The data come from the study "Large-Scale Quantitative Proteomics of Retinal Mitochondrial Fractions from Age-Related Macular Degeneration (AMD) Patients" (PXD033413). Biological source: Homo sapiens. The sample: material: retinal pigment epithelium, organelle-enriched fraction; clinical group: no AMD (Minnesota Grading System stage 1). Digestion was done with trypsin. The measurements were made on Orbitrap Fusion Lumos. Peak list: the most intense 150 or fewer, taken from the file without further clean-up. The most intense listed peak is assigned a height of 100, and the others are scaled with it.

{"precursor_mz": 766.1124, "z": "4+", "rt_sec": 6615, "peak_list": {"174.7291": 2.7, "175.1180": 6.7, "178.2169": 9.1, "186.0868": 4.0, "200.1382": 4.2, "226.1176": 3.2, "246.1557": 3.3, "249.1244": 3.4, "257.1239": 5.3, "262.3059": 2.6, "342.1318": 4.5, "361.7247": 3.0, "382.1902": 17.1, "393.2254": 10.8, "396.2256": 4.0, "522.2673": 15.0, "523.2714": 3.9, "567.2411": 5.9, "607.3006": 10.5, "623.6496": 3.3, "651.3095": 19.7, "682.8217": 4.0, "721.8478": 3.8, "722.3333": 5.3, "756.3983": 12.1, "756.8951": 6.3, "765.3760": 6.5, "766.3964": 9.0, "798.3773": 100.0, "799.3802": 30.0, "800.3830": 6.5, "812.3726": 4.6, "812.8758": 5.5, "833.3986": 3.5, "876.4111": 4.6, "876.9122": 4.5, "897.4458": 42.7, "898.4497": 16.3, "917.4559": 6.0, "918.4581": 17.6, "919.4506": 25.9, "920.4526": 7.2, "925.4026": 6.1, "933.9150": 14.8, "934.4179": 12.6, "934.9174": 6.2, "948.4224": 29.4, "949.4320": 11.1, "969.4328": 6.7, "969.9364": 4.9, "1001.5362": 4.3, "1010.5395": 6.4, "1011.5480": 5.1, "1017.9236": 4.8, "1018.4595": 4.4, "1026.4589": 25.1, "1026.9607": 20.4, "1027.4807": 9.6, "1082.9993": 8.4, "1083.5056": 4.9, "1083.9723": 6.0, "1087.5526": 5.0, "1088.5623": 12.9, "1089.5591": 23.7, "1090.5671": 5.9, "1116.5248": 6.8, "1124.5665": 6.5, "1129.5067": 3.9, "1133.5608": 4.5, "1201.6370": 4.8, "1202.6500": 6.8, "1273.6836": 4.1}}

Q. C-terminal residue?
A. Arginine (R).

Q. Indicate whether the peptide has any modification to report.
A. No modifications to list.

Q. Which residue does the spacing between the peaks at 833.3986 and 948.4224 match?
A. Peak-to-peak difference 115.0238; matches aspartate (D), residue mass 115.0269.

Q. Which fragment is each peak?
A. 175.1180 -> y1 | 246.1557 -> y2 | 393.2254 -> y3 | 522.2673 -> y4 | 651.3095 -> y5 | 798.3773 -> y6 | 897.4458 -> y7 | 1010.5395 -> y8 | 1124.5665 -> y9 | 382.1902 -> b3 | 607.3006 -> b5 | 833.3986 -> b7 | 948.4224 -> b8 | 1116.5248 -> b10 | 812.3726 -> b14++ | 876.4111 -> b15++ | 933.9150 -> b16++ | 969.4328 -> b17++ | 1026.4589 -> b18++ | 1082.9993 -> b19++ | 722.3333 -> b19+++ | 1027.4807 -> b9-H2O | 721.8478 -> b13-H2O++ | 925.4026 -> b16-NH3++ | 186.0868 -> internal AN | 200.1382 -> internal AK | 226.1176 -> internal PQ | 342.1318 -> internal PED | 567.2411 -> internal PQPED | 523.2714 -> y4 M+1 | 799.3802 -> y6 M+1 | 800.3830 -> y6 M+2 | 812.8758 -> b14++ M+1 | 876.9122 -> b15++ M+1 | 898.4497 -> y7 M+1 | 934.4179 -> b16++ M+1 | 934.9174 -> b16++ M+2 | 949.4320 -> b8 M+1 | 969.9364 -> b17++ M+1 | 1011.5480 -> y8 M+1 | 1026.9607 -> b18++ M+1 | 1083.5056 -> b19++ M+1

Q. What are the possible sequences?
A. LMHPQPEDPAKESYQDANLVFEEFAR [99%]